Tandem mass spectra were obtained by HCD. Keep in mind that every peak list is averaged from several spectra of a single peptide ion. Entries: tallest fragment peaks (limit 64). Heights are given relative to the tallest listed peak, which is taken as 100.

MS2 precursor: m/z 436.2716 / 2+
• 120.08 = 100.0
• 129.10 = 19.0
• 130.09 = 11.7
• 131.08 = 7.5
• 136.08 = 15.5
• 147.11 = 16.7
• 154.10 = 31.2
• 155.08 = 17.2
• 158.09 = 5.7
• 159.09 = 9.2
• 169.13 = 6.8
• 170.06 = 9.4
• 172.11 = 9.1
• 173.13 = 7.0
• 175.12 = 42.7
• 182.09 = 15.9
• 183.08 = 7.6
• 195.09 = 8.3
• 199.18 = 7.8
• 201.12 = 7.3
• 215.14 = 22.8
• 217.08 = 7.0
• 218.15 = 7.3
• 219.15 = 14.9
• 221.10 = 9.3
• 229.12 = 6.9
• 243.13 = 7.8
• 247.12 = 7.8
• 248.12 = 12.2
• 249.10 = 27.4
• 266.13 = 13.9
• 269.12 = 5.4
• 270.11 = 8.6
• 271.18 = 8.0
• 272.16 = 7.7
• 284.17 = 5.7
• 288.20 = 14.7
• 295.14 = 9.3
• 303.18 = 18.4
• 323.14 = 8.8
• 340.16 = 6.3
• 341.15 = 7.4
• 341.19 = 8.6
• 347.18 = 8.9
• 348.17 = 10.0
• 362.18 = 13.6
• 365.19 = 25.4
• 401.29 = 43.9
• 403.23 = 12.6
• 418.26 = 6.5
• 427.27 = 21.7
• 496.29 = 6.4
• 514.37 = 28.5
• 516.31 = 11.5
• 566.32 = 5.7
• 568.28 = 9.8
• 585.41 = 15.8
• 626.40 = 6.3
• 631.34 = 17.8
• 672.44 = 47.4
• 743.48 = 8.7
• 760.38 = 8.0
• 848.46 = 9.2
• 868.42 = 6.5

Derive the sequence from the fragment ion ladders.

For precursor m/z 436.2716 and charge 2+: neutral mass 870.529 Da.

Series: y; read from: C-terminus; start: water plus a proton (19.018):
y1 175.12: +156.10 = R
y2 288.20: +113.08 = L/I
y3 401.29: +113.09 = L/I
y4 514.37: +113.08 = L/I
y5 585.41: +71.04 = A
y6 672.44: +87.03 = S
y7 743.48: +71.04 = A
MH+ minus the last y ion: 128.06 = Q

The peptide in the match is QASAILIR, at 870.529 Da by calculation. The masses do not tell L from I, so that choice is not read from the ladders.

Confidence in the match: 99%
Labelled peaks:
ion	m/z
y6	672.44
y3	401.29
y1	175.12
y4	514.37
precursor-H2O²⁺	427.27
b2-H2O	182.09
y5	585.41
y2	288.20
a2	172.11
y7	743.48
b3-NH3	270.11
y2-NH3	271.18
int(SAI)	272.16
b2-NH3	183.08
b4-NH3	341.15
b4-H2O	340.16
y1-NH3	158.09
b6-H2O	566.32
b3-H2O	269.12